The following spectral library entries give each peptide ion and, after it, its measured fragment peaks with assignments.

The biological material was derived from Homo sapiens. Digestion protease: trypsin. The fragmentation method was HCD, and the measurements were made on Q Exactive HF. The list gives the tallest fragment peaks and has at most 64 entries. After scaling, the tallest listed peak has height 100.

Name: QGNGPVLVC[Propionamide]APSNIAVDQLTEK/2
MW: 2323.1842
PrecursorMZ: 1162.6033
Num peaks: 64
169.134 10
175.119 9
234.145 11
240.134 7
258.145 7 y2-H2O
340.126 13 b4-NH3
377.204 14 y3
408.189 9
437.177 8 b5-NH3
490.287 8 y4
491.225 15
508.254 28
519.220 14
521.275 9
535.261 6 b6-H2O
536.248 56 b6-NH3
553.273 6 b6
601.319 6 y5-NH3
618.350 17 y5
620.341 7
621.332 7
632.314 8
648.347 10 b7-H2O
649.334 32 b7-NH3
733.379 27 y6
734.373 7
747.416 14 b8-H2O
748.402 21 b8-NH3
765.418 7 b8
832.450 13 y7
877.375 6
903.484 27 y8
959.409 8
992.504 8 b10-H2O
993.491 8 b10-NH3
1010.501 7 b10
1016.569 8 y9
1099.551 7
1110.571 10
1122.215 14
1122.511 14
1130.607 10 y10
1131.620 15
1132.872 12
1133.208 8
1133.539 7
1144.572 9
1145.564 12
1153.596 24 prec-H2O++
1154.085 38 prec-NH3++
1297.672 7 y12-NH3
1314.695 97 y12
1335.686 6
1336.679 7
1374.681 6
1385.732 40 y13
1448.705 54
1536.807 7
1542.751 7 y14-NH3
1547.768 9
1559.779 100 y14
1658.847 48 y15
1771.938 28 y16
1773.898 8
Confidence: 99%

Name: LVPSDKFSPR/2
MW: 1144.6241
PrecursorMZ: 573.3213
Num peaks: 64
84.045 12
84.081 48 imm. K-NH3
86.097 92 imm. L/I
87.056 14
88.040 7 imm. D
101.071 10
102.055 10
110.071 26
112.087 9 imm. R-NH3
115.086 6
120.081 16 imm. F
129.066 6
129.102 65
130.087 18
136.076 13
143.118 6
147.113 31
159.092 6
171.076 8
173.128 34
175.119 45 y1
183.077 7
185.093 9 internal PS
185.165 38 a2
188.103 13
199.144 8
200.103 15
201.124 12
202.082 9
213.160 9 b2
215.140 8
216.098 11
244.167 7
260.198 12
272.172 7 y2
357.224 17
418.212 10
418.718 9 y7++
458.239 9 y8-H2O++
467.244 100 y8++
506.272 14 y4
558.323 13
564.321 12 prec-H2O++
619.306 12
634.362 12 y5
672.430 26
693.405 6
711.413 12
718.362 14
749.390 11 y6
783.460 11
789.424 38
797.377 6
798.378 12
801.468 16
831.428 7
836.427 18 y7
902.434 8
915.451 6
929.547 11
933.478 59 y8
943.520 10 a9
945.449 8
971.526 9 b9
Confidence: 99%